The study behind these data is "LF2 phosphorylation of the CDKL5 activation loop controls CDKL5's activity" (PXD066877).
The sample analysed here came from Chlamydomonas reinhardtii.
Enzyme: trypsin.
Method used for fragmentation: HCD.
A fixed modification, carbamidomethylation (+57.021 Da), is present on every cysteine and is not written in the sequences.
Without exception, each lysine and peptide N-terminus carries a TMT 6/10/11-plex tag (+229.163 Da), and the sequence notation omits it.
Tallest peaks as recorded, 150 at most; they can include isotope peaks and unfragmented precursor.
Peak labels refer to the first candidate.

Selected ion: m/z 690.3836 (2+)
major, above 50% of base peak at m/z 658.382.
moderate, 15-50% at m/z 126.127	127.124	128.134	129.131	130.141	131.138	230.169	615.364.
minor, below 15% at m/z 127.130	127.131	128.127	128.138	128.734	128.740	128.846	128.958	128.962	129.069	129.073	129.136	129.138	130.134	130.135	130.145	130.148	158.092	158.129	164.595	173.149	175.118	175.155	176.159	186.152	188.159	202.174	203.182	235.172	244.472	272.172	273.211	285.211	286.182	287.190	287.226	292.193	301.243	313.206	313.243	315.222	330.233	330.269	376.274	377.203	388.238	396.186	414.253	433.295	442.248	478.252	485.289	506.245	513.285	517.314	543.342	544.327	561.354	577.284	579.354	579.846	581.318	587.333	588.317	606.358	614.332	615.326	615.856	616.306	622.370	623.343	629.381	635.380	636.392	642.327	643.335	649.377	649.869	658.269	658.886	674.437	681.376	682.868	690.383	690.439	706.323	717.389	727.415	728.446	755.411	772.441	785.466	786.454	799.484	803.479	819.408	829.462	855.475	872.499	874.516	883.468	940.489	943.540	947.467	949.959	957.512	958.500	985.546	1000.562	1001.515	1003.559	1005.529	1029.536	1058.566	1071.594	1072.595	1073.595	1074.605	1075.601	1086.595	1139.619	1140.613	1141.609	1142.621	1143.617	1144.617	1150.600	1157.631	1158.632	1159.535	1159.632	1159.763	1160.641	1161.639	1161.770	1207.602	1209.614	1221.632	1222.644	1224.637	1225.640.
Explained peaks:
mz,ion
658.382,parent-CH4SO²⁺
129.131,reporter
127.124,reporter
130.141,reporter
131.138,reporter
128.134,reporter
126.127,reporter
230.169,intact tag
642.327,b(4)-CH4SO
433.295,y(2)
690.383,parent²⁺
674.437,y(4)
442.248,b(2)-CH4SO
883.468,b(6)-CH4SO
561.354,y(3)
755.411,b(5)-CH4SO
874.516,y(6)
1003.559,y(7)
513.285,b(3)-CH4SO
803.479,y(5)
376.274,y(1)
706.323,b(4)
940.489,b(7)-CH4SO
544.327,y(3)-NH3
377.203,b(1)
506.245,b(2)
985.546,y(7)-H2O
819.408,b(5)
785.466,y(5)-H2O
577.284,b(3)
947.467,b(6)
681.376,parent-H2O²⁺
658.886,parent-CH4SO²⁺ M+1
127.130,reporter
129.136,reporter
128.138,reporter
478.252,a(2)
127.131,reporter
543.342,y(3)-H2O
130.145,reporter
128.127,reporter
129.138,reporter
786.454,y(5)-NH3
130.135,reporter
130.134,reporter
130.148,reporter
643.335,b(4)-CH4SO M+1
Proposed sequence: M(+15.99)EAELQGK (confidence 90%)
Modified residues: oxidation on M1 | Calculated mass: 1378.7532 Da | Bond coverage: 7 of 7 | Protein: Flagellar radial spoke protein 3 (RSP3, P12759) | Precursor neutral mass: 1378.753 Da